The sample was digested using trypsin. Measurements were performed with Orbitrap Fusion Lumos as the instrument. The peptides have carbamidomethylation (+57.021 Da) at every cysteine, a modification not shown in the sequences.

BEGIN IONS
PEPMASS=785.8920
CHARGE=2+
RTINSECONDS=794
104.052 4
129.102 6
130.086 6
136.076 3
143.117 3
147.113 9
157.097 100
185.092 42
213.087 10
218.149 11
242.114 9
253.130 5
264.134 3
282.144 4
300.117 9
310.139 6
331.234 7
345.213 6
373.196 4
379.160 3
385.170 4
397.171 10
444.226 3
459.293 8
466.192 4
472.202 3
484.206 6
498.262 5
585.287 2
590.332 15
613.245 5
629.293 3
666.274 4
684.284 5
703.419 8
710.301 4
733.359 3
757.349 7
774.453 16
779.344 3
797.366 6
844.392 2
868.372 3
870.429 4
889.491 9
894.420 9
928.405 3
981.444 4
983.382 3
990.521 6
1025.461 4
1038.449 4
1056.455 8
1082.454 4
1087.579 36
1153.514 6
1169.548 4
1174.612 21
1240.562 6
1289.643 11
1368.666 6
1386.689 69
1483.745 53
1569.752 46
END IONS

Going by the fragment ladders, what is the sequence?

The uncharged mass of the precursor at m/z 785.8920 (2+) is 1569.769 Da.

y fragments, read from the C-terminus, starting with one water and one proton (19.018):
y1 147.113: +128.095 = K
y2 218.149: +71.036 = A
y3 331.234: +113.085 = L/I
y4 459.293: +128.059 = Q
y5 590.332: +131.039 = M
y6 703.419: +113.087 = L/I
y7 774.453: +71.034 = A
y9 990.521: +216.068 = possibly D + T, or E + S (order not shown)
y10 1087.579: +97.058 = P
y11 1174.612: +87.033 = S
y12 1289.643: +115.031 = D
y13 1386.689: +97.046 = P
y14 1483.745: +97.056 = P
MH+ minus the last y ion: 87.03 = S

From the N-terminus, the b series, with one proton (1.007) as its origin:
b2 185.092: +184.085 = possibly P + S (order not shown)
b3 282.144: +97.052 = P
b4 397.171: +115.027 = D
b5 484.206: +87.035 = S
b? 868.372: +384.166 = an unresolved gap
b? 981.444: +113.072 = L/I

These steps get as far as SPPDSP<216.068>ALMQLAK, leaving the gaps open. L stands for leucine or isoleucine, which have the same mass.

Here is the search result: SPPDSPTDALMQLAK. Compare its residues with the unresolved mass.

- TD: calculated 216.075, observed 216.068
The whole peptide comes to 1569.771 Da, against 1569.769 measured.

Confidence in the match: very high, 99%
Ions assigned:
* 104.052 = Imm-M
* 129.102 = y1-H2O+
* 130.086 = y1-NH3+
* 147.113 = y1+
* 157.097 = a2+
* 185.092 = b2+
* 213.087 = int(PD)
* 218.149 = y2+
* 264.134 = b3-H2O+
* 282.144 = b3+
* 300.117 = int(PDS)
* 310.139 = int(PPD)
* 331.234 = y3+
* 379.160 = b4-H2O+
* 385.170 = int(PTDA)
* 397.171 = b4+
* 444.226 = int(ALMQ)
* 459.293 = y4+
* 466.192 = b5-H2O+
* 484.206 = b5+
* 590.332 = y5+
* 613.245 = int(PDSPTD)
* 629.293 = int(PTDALM)
* 703.419 = y6+
* 774.453 = y7+
* 868.372 = b9+
* 981.444 = b10+
* 990.521 = y9+
* 1087.579 = y10+
* 1174.612 = y11+
* 1289.643 = y12+
* 1386.689 = y13+
* 1483.745 = y14+